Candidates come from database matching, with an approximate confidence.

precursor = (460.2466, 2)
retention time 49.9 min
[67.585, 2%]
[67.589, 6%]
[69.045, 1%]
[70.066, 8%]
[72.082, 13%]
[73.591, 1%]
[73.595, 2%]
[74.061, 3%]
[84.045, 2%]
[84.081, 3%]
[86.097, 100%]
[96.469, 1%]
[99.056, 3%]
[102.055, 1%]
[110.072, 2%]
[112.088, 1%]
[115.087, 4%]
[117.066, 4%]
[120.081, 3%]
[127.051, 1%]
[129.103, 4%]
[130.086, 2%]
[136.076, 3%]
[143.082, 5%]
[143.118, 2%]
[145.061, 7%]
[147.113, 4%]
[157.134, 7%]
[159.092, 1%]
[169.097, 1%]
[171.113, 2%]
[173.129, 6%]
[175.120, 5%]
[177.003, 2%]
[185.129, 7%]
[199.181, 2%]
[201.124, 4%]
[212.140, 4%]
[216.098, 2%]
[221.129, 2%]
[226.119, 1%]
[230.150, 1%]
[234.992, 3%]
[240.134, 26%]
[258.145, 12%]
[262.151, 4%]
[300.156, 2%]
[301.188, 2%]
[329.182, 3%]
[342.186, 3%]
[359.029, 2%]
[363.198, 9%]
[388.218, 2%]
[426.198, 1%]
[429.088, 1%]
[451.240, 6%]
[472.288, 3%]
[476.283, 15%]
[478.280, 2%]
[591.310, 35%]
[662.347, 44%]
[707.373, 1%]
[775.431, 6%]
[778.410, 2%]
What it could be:
  GSLADLTSR [99%]
PTMs: none
Elemental formula: C37H66N12O15
Monoisotopic mass: 918.4771 Da
Mass error: +1.7 ppm
Bond coverage: 7 of 8
Source protein: Vab-10 (WBGene00097822, A0A2A6BT21)
Species: Pristionchus pacificus
Measured neutral mass: 918.479 Da
Cleavage: one end was not made by the enzyme
Peak annotations: y1 at 175.120, y2 at 262.151, y3 at 363.198, y4 at 476.283, y5 at 591.310, y6 at 662.347, y7 at 775.431, y7²⁺ at 388.218, b2 at 145.061, b3 at 258.145, b4 at 329.182, b2-H2O at 127.051, b3-H2O at 240.134, b5-H2O at 426.198, a2 at 117.066, a3 at 230.150, a4 at 301.188, precursor-H2O²⁺ at 451.240, int. LA-CO at 157.134, int. SL-CO at 173.129, int. LA at 185.129, int. SL at 201.124, int. LAD at 300.156, imm T at 74.061, imm L/I at 86.097, imm R-NH3 at 112.088

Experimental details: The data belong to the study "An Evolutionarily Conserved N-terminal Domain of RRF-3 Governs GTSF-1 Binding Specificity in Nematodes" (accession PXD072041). The study's record names Caenorhabditis briggsae and Pristionchus pacificus. Gravid adult lysate immunoprecipitation; short SDS-PAGE run, in-gel trypsin digestion, StageTip desalting; nano-LC C18 94 min gradient on Q Exactive Plus, top 10 data-dependent acquisition, label-free quantification with MaxQuant. Experimental condition: material: whole animals (gravid adults); genotype: wild type; treatment: IgG control (rabbit IgG); time: adult; extract: immunoprecipitation. Cleavage enzyme: trypsin. For these measurements the instrument was Q Exactive Plus and fragmentation was done by HCD.